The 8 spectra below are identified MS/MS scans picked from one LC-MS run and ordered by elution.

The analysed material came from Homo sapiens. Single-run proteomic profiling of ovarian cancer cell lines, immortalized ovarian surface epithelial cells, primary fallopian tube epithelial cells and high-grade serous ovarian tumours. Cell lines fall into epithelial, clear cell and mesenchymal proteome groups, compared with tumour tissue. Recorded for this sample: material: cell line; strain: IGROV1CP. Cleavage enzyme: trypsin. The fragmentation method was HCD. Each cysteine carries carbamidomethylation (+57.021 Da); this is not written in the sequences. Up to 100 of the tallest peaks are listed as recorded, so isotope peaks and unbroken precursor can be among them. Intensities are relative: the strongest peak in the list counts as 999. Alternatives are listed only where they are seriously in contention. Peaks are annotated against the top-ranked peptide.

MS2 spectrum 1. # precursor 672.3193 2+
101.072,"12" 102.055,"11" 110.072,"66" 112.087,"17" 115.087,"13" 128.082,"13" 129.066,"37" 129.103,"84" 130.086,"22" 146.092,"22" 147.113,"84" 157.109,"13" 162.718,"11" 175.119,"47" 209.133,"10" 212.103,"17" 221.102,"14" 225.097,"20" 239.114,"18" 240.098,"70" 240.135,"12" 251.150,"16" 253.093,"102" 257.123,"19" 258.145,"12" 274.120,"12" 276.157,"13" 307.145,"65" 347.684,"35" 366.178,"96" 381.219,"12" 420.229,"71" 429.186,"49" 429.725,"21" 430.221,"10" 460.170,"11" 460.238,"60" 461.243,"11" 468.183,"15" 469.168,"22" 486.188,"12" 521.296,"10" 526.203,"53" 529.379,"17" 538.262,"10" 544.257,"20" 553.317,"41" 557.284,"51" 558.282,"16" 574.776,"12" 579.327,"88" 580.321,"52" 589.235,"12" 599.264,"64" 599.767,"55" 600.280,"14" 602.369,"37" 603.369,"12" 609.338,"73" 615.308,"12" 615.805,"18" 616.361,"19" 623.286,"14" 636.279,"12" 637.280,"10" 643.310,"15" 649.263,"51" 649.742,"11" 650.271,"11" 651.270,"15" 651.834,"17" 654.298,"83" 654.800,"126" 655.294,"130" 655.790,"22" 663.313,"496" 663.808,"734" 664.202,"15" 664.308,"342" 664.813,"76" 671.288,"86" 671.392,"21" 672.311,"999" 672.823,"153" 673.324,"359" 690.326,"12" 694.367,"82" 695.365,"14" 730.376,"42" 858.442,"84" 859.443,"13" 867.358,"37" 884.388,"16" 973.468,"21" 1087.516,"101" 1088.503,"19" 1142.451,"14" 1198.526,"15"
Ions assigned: 147.113 y(1) +K, 276.157 y(2) +E, 460.238 y(4) +PS, 730.376 y(6) +NR, 858.442 y(7) +Q, 429.725 y(7)++, 973.468 y(8) +D, 1087.516 y(9) +N, 544.257 y(9)++, 257.123 b(2) +QQ, 486.188 b(4) +ND, 884.388 b(7) +QNR, 599.264 b(10)++ +PSE, 129.103 y(1)-H2O, 130.086 y(1)-NH3, 258.145 y(2)-H2O, 1198.526 y(10)-NH3, 239.114 b(2)-H2O, 240.098 b(2)-NH3, 468.183 b(4)-H2O, 469.168 b(4)-NH3, 867.358 b(7)-NH3, 101.072 a(1), 663.313 precursor-H2O++, 663.808 precursor-NH3++, 102.055 imm. E, 112.087 imm. R-NH3, 461.243 y(4) isotope, 599.767 b(10)++ isotope, 664.308 precursor-NH3++ isotope, 664.813 precursor-NH3++ 2nd isotope, 859.443 y(7) isotope
Best match: QQNDQNRPSEK, high, 99%
Molecular formula: C52H86N20O22
Bonds covered: 7 of 10
From protein: Nuclear speckle splicing regulatory protein 1 (NSRP1, Q9H0G5)
Location: 397-407
Order taken from the database: N6-R7, P8-S9

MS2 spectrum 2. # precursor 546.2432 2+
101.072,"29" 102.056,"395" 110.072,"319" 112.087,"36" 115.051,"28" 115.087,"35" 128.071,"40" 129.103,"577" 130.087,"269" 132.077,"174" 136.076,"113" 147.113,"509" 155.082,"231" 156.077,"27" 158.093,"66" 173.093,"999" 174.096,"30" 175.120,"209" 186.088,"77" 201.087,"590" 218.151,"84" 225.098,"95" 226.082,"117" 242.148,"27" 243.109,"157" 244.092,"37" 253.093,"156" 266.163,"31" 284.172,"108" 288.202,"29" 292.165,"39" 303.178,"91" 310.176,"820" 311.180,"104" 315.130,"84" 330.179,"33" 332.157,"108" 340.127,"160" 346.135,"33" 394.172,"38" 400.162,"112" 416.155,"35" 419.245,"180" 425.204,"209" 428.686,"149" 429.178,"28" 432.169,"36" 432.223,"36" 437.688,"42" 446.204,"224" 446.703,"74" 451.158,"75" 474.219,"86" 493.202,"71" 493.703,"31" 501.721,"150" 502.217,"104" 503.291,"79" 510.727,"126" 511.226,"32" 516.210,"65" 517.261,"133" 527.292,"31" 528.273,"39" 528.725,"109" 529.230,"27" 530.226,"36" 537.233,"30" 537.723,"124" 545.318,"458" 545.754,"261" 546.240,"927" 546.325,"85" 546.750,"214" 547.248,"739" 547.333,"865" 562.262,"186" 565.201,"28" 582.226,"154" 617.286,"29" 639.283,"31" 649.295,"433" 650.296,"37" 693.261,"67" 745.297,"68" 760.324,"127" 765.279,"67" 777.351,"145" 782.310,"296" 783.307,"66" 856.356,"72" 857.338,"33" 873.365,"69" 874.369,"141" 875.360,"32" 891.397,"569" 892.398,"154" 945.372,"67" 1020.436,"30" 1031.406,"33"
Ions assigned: 147.113 y(1) +K, 310.176 y(2) +Y, 425.204 y(3) +D, 562.262 y(4) +H, 649.295 y(5) +S, 777.351 y(6) +Q, 891.397 y(7) +N, 446.204 y(7)++, 1020.436 y(8) +E, 510.727 y(8)++, 201.087 b(2) +AE, 315.130 b(3) +N, 530.226 b(5) +QS, 782.310 b(7) +HD, 945.372 b(8) +Y, 129.103 y(1)-H2O, 130.087 y(1)-NH3, 292.165 y(2)-H2O, 760.324 y(6)-NH3, 874.369 y(7)-NH3, 437.688 y(7)-NH3++, 501.721 y(8)-H2O++, 765.279 b(7)-NH3, 173.093 a(2), 537.233 precursor-H2O++, 537.723 precursor-NH3++, 546.240 precursor++, 225.098 internal SH, 226.082 internal EN-H2O, 243.109 internal NQ, 244.092 internal EN, 253.093 internal HD, 340.127 internal SHD, 416.155 internal HDY, 101.072 imm. Q, 102.056 imm. E, 110.072 imm. H, 136.076 imm. Y, 174.096 a(2) isotope, 311.180 y(2) isotope, 446.703 y(7)++ isotope, 511.226 y(8)++ isotope, 650.296 y(5) isotope, 783.307 b(7) isotope, 892.398 y(7) isotope
Best match: AENQSHDYK, high, 99%
Molecular formula: C45H66N14O18
Bonds covered: 8 of 8
From protein: Telomere-associated protein RIF1 (RIF1, Q5UIP0)
Location: 1597-1605
Order taken from the database: none

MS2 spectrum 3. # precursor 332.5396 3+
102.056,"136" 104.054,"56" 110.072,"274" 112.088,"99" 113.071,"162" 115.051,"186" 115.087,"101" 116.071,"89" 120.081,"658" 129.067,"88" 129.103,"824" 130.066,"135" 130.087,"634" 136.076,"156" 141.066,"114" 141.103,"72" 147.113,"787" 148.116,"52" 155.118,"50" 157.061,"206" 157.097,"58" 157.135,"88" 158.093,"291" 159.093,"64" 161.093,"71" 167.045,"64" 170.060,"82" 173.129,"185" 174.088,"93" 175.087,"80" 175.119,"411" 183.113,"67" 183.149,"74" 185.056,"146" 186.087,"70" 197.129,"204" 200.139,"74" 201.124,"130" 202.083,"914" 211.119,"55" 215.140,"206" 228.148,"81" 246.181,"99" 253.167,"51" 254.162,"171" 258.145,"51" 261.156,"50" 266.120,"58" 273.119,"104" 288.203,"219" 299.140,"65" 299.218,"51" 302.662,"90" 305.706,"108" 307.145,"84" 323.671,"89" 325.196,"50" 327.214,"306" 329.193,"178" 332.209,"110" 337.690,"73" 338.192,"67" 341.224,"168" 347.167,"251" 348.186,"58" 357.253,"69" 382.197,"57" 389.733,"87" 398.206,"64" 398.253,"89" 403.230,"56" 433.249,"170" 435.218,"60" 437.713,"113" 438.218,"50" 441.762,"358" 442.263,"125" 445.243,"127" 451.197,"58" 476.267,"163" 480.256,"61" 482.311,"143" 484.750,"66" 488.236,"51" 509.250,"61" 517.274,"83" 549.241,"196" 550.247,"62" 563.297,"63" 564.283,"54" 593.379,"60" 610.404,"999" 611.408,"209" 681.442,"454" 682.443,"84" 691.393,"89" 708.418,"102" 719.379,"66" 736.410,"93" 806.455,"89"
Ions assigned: 147.113 y(1) +K, 357.253 y(3) +PL, 610.404 y(5) +PR, 305.706 y(5)++, 681.442 y(6) +A, 341.224 y(6)++, 441.762 y(8)++ +SN, 201.124 b(2) +LS, 736.410 b(7), 129.103 y(1)-H2O, 130.087 y(1)-NH3, 593.379 y(5)-NH3, 389.733 y(7)-NH3++, 433.249 y(8)-NH3++, 183.113 b(2)-H2O, 719.379 b(7)-NH3, 173.129 a(2), 708.418 a(7), 273.119 internal SNA, 112.088 imm. R-NH3, 148.116 y(1) isotope, 442.263 y(8)++ isotope, 611.408 y(5) isotope, 682.443 y(6) isotope
Best match: LSNAPRPLK, high, 99%
Molecular formula: C44H78N14O12
Bonds covered: 7 of 8
From protein: Apoptosis-stimulating of p53 protein 2 (TP53BP2, Q13625)
Location: 725-733
Order taken from the database: P5-R6

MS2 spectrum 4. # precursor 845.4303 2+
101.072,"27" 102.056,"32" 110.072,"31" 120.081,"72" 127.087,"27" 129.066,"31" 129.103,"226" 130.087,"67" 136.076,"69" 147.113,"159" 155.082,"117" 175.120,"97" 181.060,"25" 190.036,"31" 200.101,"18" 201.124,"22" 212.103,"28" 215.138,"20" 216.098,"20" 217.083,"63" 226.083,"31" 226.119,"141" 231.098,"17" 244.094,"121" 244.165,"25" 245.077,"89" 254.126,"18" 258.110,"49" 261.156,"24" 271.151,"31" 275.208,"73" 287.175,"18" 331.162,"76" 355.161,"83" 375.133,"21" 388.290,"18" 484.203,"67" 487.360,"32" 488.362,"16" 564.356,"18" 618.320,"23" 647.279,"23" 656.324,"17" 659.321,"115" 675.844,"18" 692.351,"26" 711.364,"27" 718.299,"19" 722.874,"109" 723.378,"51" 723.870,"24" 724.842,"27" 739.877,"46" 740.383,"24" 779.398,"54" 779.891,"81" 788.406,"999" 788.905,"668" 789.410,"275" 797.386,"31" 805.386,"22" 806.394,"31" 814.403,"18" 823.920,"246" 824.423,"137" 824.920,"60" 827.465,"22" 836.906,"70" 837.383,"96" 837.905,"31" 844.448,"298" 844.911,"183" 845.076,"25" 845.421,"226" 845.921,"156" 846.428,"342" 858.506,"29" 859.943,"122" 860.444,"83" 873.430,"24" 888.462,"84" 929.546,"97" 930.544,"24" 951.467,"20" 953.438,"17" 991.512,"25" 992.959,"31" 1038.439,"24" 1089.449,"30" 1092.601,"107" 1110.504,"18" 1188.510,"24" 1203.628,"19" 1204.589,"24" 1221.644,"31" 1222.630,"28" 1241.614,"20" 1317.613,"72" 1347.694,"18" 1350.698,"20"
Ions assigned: 147.113 y(1) +K, 275.208 y(2) +K, 388.290 y(3) +L, 487.360 y(4) +V, 858.506 y(7) +QQD, 929.546 y(8) +A, 1092.601 y(9) +Y, 1221.644 y(10) +E, 1350.698 y(11) +E, 675.844 y(11)++, 711.364 y(12)++ +A, 739.877 y(13)++ +G, 788.406 y(14)++ +P, 212.103 b(2) +[Carbamyl]-AP, 129.103 y(1)-H2O, 130.087 y(1)-NH3, 1203.628 y(10)-H2O, 779.398 y(14)-H2O++, 779.891 y(14)-NH3++, 836.906 precursor-NH3++, 845.421 precursor++, 226.119 internal PGA, 258.110 internal GAE, 355.161 internal PGAE, 484.203 internal PGAEE, 101.072 imm. Q, 102.056 imm. E, 136.076 imm. Y, 488.362 y(4) isotope, 740.383 y(13)++ isotope, 788.905 y(14)++ isotope, 789.410 y(14)++ 2nd isotope, 845.921 precursor++ isotope, 930.544 y(8) isotope
Best match: [Carbamyl]-APGAEEYAQQDVLKK, high, 99%
Molecular formula: C73H116N20O26
Bonds covered: 12 of 14
From protein: 2',3'-cyclic-nucleotide 3'-phosphodiesterase (CNP, P09543)
Location: 262-276
Order taken from the database: Q9-D11

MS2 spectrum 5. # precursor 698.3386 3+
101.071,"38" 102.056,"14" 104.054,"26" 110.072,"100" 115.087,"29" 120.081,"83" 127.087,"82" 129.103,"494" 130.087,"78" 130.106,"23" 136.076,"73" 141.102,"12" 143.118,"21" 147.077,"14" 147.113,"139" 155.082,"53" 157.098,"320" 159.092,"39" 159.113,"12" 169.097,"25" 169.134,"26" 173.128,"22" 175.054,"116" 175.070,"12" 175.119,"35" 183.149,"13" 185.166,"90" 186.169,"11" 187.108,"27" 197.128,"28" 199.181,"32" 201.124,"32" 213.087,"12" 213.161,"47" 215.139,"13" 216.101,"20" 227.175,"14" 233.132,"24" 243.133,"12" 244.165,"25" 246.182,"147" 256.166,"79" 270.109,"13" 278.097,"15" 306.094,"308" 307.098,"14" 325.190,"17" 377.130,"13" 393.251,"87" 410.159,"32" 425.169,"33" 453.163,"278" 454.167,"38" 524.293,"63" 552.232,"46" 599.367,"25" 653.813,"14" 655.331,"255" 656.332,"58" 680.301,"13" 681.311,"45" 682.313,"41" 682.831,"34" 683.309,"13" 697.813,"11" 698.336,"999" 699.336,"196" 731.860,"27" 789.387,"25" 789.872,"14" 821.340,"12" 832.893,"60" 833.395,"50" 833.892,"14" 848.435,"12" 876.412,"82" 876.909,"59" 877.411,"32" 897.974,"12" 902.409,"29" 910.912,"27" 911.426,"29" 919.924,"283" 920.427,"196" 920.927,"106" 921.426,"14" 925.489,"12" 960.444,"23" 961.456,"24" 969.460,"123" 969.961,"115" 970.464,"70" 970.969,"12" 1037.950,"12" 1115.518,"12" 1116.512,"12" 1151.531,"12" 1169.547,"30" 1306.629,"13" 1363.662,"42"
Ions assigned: 147.113 y(1) +K, 246.182 y(2) +V, 925.489 y(8), 1169.547 y(10) +DE, 1306.629 y(11) +H, 653.813 y(11)++, 1363.662 y(12) +G, 731.860 y(13)++ +V, 789.387 y(14)++ +D, 832.893 y(15)++ +S, 876.412 y(16)++ +S, 919.924 y(17)++ +S, 969.460 y(18)++ +V, 129.103 y(1)-H2O, 130.087 y(1)-NH3, 215.139 y(4)-NH3++, 910.912 y(17)-H2O++, 911.426 y(17)-NH3++, 960.444 y(18)-H2O++, 227.175 a(2), 698.336 precursor+++, 377.130 internal SSSD, 101.071 imm. Q, 102.056 imm. E, 110.072 imm. H, 136.076 imm. Y, 130.106 y(1)-H2O isotope, 833.395 y(15)++ isotope, 833.892 y(15)++ 2nd isotope, 876.909 y(16)++ isotope, 877.411 y(16)++ 2nd isotope, 920.427 y(17)++ isotope, 920.927 y(17)++ 2nd isotope, 921.426 y(17)++ 3rd isotope, 969.961 y(18)++ isotope, 970.464 y(18)++ 2nd isotope, 970.969 y(18)++ 3rd isotope
Best match: [Acetyl]-IVSSSDVGHDEYSTQSLVK, high, 99%
Molecular formula: C89H141N23O35
Bonds covered: 12 of 18
From protein: Spectrin beta chain, non-erythrocytic 1 (SPTBN1, Q01082)
Location: 766-784
Order taken from the database: D10-E11, Y12-L17

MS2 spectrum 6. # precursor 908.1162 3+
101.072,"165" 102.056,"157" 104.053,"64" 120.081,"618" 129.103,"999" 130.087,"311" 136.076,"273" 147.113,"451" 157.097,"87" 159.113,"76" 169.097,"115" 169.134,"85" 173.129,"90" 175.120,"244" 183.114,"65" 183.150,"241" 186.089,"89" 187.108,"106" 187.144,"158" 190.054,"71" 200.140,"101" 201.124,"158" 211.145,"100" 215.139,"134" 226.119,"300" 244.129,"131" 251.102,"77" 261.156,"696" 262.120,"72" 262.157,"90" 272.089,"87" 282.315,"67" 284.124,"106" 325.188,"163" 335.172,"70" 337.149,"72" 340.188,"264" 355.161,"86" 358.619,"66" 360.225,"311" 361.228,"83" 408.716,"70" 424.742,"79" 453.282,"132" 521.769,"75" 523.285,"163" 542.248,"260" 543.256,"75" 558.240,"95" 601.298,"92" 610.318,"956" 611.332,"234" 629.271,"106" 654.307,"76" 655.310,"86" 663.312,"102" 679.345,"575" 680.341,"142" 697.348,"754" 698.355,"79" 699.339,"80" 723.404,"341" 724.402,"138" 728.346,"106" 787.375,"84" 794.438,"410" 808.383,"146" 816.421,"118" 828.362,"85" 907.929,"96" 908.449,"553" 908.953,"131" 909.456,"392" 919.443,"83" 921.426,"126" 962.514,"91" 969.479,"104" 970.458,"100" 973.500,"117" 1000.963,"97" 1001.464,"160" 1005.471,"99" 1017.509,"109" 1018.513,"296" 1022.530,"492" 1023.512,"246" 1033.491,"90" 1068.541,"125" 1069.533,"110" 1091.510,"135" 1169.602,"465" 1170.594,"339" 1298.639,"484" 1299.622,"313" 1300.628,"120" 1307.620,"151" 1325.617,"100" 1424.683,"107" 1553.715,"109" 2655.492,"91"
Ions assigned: 147.113 y(1) +K, 261.156 y(2) +N, 360.225 y(3) +V, 523.285 y(4) +Y, 610.318 y(5) +S, 723.404 y(6) +I, 794.438 y(7) +A, 1022.530 y(9) +NN, 1169.602 y(10) +F, 1298.639 y(11) +E, 697.348 b(6), 1325.617 b(12), 663.312 b(12)++, 1424.683 b(13) +V, 1553.715 b(14) +E, 129.103 y(1)-H2O, 130.087 y(1)-NH3, 244.129 y(2)-NH3, 355.161 b(3)-H2O, 679.345 b(6)-H2O, 1018.513 b(9)-H2O, 1307.620 b(12)-H2O, 654.307 b(12)-H2O++, 1091.510 b(20)-H2O++, 102.056 a(1), 159.113 internal SV-CO, 169.097 internal SV-H2O, 173.129 internal IS-CO, 183.150 internal PL-CO, 186.089 internal NA, 187.108 internal SV, 201.124 internal IS, 211.145 internal PL, 226.119 internal PQ, 251.102 internal SY, 325.188 internal PQV, 340.188 internal PLE, 453.282 internal KPQV, 542.248 internal PLESD, 629.271 internal PLESDS, 101.072 imm. Q, 120.081 imm. F, 136.076 imm. Y, 262.157 y(2) isotope, 361.228 y(3) isotope, 543.256 internal PLESD isotope, 698.355 b(6) isotope, 724.402 y(6) isotope
Best match: EDKPQVPLESDSVEFNNAISYVNK, high, 99%
Molecular formula: C119H184N30O43
Bonds covered: 12 of 23
From protein: Paired amphipathic helix protein Sin3b (SIN3B, O75182)
Location: 148-171
Order taken from the database: E1-V6, P7-S12

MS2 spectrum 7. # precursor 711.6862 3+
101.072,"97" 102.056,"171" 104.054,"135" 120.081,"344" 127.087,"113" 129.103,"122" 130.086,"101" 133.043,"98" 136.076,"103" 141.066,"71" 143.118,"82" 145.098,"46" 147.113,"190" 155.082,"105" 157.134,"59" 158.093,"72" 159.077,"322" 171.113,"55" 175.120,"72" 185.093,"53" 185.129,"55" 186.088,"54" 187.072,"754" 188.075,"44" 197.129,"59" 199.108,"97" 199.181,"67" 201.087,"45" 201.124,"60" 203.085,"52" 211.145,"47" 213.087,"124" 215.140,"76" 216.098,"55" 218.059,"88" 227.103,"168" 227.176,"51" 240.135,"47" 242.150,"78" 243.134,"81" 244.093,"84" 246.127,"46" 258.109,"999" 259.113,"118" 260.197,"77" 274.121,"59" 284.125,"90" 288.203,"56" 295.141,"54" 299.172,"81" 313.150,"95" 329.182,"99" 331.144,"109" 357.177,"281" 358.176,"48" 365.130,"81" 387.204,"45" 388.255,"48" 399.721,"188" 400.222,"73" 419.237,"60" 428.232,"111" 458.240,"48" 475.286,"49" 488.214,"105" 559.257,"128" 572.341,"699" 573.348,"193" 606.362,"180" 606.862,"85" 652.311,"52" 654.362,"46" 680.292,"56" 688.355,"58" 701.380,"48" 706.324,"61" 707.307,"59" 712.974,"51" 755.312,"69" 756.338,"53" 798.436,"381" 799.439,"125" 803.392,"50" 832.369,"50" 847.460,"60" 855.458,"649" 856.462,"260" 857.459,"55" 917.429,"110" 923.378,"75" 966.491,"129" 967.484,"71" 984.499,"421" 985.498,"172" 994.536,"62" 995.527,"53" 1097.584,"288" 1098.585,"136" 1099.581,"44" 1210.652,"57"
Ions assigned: 147.113 y(1) +K, 260.197 y(2) +L, 388.255 y(3) +Q, 475.286 y(4) +S, 572.341 y(5) +P, 701.380 y(6) +E, 798.436 y(7) +P, 399.721 y(7)++, 855.458 y(8) +G, 428.232 y(8)++, 984.499 y(9) +E, 1097.584 y(10) +L, 187.072 b(2) +DA, 258.109 b(3) +A, 357.177 b(4) +V, 488.214 b(5) +M, 559.257 b(6) +A, 706.324 b(7) +F, 923.378 b(9) +GC, 129.103 y(1)-H2O, 130.086 y(1)-NH3, 966.491 y(9)-H2O, 159.077 a(2), 329.182 a(4), 127.087 internal GP-CO, 143.118 internal AV-CO, 155.082 internal GP, 171.113 internal AV, 185.093 internal PS, 199.108 internal PE-CO, 199.181 internal IL-CO, 203.085 internal MA, 215.140 internal LE-CO, 216.098 internal SQ, 218.059 internal GC, 227.103 internal PE, 227.176 internal IL, 242.150 internal QL, 243.134 internal LE, 246.127 internal CI-CO, 274.121 internal CI, 284.125 internal EGP, 295.141 internal PSQ-H2O, 313.150 internal PSQ, 331.144 internal GCI, 365.130 internal FGC, 387.204 internal CIL, 101.072 imm. Q, 102.056 imm. E, 104.054 imm. M, 120.081 imm. F, 133.043 imm. C(cam), 188.075 b(2) isotope, 259.113 b(3) isotope, 400.222 y(7)++ isotope, 573.348 y(5) isotope, 799.439 y(7) isotope, 856.462 y(8) isotope, 857.459 y(8) 2nd isotope, 985.498 y(9) isotope, 1098.585 y(10) isotope, 1099.581 y(10) 2nd isotope
Best match: DAAVMAFGCILEGPEPSQLK, high, 99%
Molecular formula: C93H149N23O30S2
Bonds covered: 17 of 19
From protein: Importin subunit beta-1 (KPNB1, Q14974)
Location: 384-403
Order taken from the database: D1-A2, G8-C9

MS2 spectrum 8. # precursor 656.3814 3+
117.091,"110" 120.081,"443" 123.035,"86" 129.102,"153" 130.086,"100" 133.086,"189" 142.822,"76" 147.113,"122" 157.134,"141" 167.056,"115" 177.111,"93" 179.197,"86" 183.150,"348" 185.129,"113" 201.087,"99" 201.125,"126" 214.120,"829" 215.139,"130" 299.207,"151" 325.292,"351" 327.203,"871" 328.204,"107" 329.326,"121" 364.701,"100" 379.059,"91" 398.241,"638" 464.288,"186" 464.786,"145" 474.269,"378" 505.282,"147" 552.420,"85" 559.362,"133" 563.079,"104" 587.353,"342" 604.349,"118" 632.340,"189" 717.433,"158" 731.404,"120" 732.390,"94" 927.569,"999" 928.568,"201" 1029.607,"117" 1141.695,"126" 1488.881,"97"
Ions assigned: 147.113 y(1) +K, 505.282 y(4) +QMV, 604.349 y(5) +V, 717.433 y(6) +L, 927.569 y(8) +PI, 464.288 y(8)++, 1141.695 y(10) +LT, 214.120 b(2) +[Carbamyl]-GL, 327.203 b(3) +L, 398.241 b(4) +A, 129.102 y(1)-H2O, 130.086 y(1)-NH3, 299.207 a(3), 157.134 internal LA-CO, 185.129 internal LA, 215.139 internal LT, 328.204 b(3) isotope, 464.786 y(8)++ isotope, 928.568 y(8) isotope
Best match: [Carbamyl]-GLLALEGELTPILVQMVK, high, 99%
Molecular formula: C89H155N21O26S
Bonds covered: 9 of 17
Order taken from the database: G1-L2, L5-E8, L9-T10, P11-I12, Q15-V17